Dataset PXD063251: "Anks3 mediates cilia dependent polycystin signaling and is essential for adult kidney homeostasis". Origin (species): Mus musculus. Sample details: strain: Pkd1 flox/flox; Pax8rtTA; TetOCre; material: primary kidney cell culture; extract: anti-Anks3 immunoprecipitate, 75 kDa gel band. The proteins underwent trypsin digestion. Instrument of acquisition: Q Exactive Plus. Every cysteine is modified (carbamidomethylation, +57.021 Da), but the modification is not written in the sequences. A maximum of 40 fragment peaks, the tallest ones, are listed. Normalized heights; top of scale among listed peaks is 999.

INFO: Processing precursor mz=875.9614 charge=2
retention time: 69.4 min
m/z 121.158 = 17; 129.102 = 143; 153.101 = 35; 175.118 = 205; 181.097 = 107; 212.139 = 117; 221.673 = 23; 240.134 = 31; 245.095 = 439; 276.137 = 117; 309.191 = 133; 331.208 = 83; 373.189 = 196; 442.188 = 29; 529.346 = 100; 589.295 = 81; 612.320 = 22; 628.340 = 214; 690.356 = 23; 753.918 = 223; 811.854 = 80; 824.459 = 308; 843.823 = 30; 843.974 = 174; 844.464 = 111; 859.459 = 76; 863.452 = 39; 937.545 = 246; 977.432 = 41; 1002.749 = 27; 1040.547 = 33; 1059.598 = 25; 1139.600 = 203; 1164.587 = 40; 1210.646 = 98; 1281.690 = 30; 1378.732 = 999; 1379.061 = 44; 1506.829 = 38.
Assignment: PM(ox)KPAASDLPVPAEGVR
Estimated confidence: 95%
Runners-up: none
PTMs: oxidation on M2
Theoretical neutral mass: 1749.9084 Da
Species: Mus musculus
Measured neutral mass: 1749.908 Da
Residues the ladder does not order: P1-M2, S7-D8, P10-V11, P12-E14, G15-V16
Explained peaks: [(175.118, "y1"), (181.097, "b2-CH4SO"), (240.134, "internal-PAA"), (245.095, "b2"), (276.137, "internal-M(ox)K"), (309.191, "b3-CH4SO"), (331.208, "y3"), (373.189, "b3"), (612.320, "b6"), (628.340, "y6"), (753.918, "y15^2"), (824.459, "y8"), (937.545, "y9"), (1139.600, "y11"), (1210.646, "y12"), (1281.690, "y13"), (1378.732, "y14"), (1506.829, "y15")]